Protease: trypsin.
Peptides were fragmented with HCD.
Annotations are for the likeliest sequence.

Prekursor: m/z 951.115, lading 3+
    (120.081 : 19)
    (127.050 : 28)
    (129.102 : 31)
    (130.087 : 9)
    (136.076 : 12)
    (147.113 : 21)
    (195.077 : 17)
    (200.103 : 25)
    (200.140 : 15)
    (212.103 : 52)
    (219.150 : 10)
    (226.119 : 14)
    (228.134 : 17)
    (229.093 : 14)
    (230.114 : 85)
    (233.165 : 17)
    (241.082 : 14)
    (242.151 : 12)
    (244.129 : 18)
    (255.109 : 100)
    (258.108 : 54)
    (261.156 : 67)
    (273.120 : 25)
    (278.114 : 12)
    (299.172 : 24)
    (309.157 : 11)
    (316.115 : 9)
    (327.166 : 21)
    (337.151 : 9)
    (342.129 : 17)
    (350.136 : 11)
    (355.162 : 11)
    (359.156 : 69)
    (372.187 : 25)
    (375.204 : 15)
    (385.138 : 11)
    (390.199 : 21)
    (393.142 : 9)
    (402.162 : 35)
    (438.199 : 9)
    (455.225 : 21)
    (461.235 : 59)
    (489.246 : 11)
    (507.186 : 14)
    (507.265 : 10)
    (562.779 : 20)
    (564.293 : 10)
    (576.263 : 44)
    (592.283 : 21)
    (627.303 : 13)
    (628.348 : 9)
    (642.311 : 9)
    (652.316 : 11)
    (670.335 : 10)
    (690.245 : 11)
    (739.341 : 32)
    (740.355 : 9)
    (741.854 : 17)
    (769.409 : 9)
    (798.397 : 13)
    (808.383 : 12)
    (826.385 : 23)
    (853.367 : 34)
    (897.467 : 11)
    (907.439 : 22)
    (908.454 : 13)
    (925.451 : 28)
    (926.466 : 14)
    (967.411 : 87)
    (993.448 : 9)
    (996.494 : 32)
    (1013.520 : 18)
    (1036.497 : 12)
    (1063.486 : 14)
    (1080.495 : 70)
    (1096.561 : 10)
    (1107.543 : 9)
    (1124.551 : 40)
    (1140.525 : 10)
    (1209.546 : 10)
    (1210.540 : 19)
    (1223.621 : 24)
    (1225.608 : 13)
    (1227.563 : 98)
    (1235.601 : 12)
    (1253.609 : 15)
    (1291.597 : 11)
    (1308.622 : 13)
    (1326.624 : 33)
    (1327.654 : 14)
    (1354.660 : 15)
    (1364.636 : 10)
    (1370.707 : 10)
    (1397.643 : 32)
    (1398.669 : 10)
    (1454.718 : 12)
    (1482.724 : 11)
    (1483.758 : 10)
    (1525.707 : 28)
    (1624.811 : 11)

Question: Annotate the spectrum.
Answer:
- y1 +K, 147.113
- y2 +N, 261.156
- y3 +E, 390.199
- y4 +A, 461.235
- y5 +D, 576.263
- y7 +NY, 853.367
- y8 +N, 967.411
- y9 +L, 1080.495
- y12 +QVF, 1454.718
- y14 +VA, 1624.811
- y21++, 1225.608
- b2 +[+43.0058]-TQ, 273.120
- b3 +E, 402.162
- b8, 993.448
- b9 +F, 1140.525
- b11 +SV, 1326.624
- b12 +A, 1397.643
- b13 +Q, 1525.707
- y1-H2O, 129.102
- y1-NH3, 130.087
- y2-NH3, 244.129
- y3-H2O, 372.187
- y9-NH3, 1063.486
- y10-NH3, 1210.540
- b2-H2O, 255.109
- b3-NH3, 385.138
- b10-H2O, 1209.546
- internal-AQ, 200.103
- internal-QV-CO, 200.140
- internal-TQ-H2O, 212.103
- internal-QV, 228.134
- internal-NN, 229.093
- internal-TQ, 230.114
- internal-QE, 258.108
- internal-NY, 278.114
- internal-VAQ, 299.172
- internal-PTQ-H2O, 309.157
- internal-DAE, 316.115
- internal-PTQ, 327.166
- internal-QEP-H2O, 337.151
- internal-YDA, 350.136
- internal-QEP, 355.162
- internal-QVF, 375.204
- internal-NYD, 393.142
- internal-PTQQ, 455.225
- internal-FLNN, 489.246
- internal-NNYD, 507.186
- internal-PTQQH, 592.283
- immonium F, 120.081
- immonium Y, 136.076

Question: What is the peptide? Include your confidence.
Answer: [+43.0058]-TQEPTQQHFSVAQVFLNNYDAENK - 0.99

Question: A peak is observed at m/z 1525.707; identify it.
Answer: The m/z 1525.707 peak is b13, meaning the first 13 residues (TQEPTQQHFSVAQ), charge 1+.

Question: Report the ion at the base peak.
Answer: That's b2-H2O at m/z 255.109, in other words the first 2 residues (TQ), charge 1+ after loss of water.

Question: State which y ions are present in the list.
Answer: y1, y2, y3, y4, y5, y7, y8, y9, y12, y14 and y21.